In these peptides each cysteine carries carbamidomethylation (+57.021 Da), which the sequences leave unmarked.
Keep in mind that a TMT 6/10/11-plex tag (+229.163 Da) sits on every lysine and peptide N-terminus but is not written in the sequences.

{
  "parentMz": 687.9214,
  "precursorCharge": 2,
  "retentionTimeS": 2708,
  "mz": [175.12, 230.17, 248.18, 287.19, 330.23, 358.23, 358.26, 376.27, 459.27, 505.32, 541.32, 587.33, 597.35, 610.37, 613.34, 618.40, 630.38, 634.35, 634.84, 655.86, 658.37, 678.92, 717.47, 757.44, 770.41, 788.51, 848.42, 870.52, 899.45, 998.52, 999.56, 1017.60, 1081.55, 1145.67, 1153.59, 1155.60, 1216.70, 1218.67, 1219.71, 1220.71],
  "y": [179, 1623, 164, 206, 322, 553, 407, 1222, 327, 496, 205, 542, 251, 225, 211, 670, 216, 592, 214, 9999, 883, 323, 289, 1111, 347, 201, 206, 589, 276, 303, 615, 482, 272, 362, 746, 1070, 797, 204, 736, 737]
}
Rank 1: GAVVVNTEK (90%)
Chemical formula: C55[13C]8H109N13[15N]2O18
Monoisotopic mass: 1373.8284 Da
Mass error: -0.1 ppm
Matched intensity: 23%
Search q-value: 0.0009
Protein's organism: Felis catus
Order taken from the database: V3-T7
Explained peaks: {"intact tag": 230.17, "y1": 376.27, "b8": 999.56, "b7": 870.52, "b2": 358.23, "y2": 505.32, "y7": 1017.60, "y1-H2O": 358.26, "p-H2O++": 678.92, "a2": 330.23, "b1": 287.19}
Likely interfering peptide: WLEVLEK, charge 2, m/z 687.92; its peaks: y3 618.40, b3 658.37, y4 717.47, b4 757.44

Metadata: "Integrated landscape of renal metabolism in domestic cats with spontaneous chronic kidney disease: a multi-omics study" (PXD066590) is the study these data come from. Sample source (organism): Felis catus. Sample conditions: material: kidney cortex. Peptides were generated by digestion with trypsin. Instrument | Orbitrap Fusion Lumos.